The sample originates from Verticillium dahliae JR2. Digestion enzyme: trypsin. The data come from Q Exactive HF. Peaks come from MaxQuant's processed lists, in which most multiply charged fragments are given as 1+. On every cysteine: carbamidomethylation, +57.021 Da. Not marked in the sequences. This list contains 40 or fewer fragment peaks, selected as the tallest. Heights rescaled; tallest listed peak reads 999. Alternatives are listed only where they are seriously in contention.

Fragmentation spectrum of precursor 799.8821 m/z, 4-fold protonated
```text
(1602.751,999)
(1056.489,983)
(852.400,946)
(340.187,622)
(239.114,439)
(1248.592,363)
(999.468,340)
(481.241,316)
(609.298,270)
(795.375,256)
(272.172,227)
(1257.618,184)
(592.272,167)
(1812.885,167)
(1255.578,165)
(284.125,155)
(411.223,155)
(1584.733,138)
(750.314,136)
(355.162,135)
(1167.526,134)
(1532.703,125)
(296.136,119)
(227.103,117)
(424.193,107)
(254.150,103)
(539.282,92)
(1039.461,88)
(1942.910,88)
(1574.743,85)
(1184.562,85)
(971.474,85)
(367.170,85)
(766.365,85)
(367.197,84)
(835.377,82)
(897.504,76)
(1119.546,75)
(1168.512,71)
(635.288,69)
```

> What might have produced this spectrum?
1. THGAGPNDKIGAEPEGAPLEAQGFGWQNGYK (confident, 99%)

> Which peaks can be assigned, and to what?
* 227.103 = internal EP
* 239.114 = b2
* 284.125 = internal PEG
* 296.136 = b3
* 340.187 = internal PLE
* 355.162 = internal GAEP
* 367.170 = b4
* 367.197 = y3
* 411.223 = internal APLE
* 424.193 = b5
* 481.241 = y4
* 539.282 = internal PLEAQ
* 592.272 = y5-NH3
* 609.298 = y5
* 635.288 = b7
* 750.314 = b8
* 766.365 = b16^2
* 795.375 = y6
* 835.377 = y7-NH3
* 852.400 = y7
* 971.474 = b20^2
* 999.468 = y8
* 1039.461 = y9-NH3
* 1056.489 = y9
* 1119.546 = b12
* 1167.526 = y10-NH3
* 1184.562 = y10
* 1248.592 = b13
* 1255.578 = y11
* 1584.733 = b17-H2O
* 1602.751 = b17
* 1812.885 = b19

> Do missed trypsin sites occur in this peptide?
1 missed: after K9.

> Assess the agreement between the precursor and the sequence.
The deviation from the calculated m/z of 799.8825 is -0.5 ppm.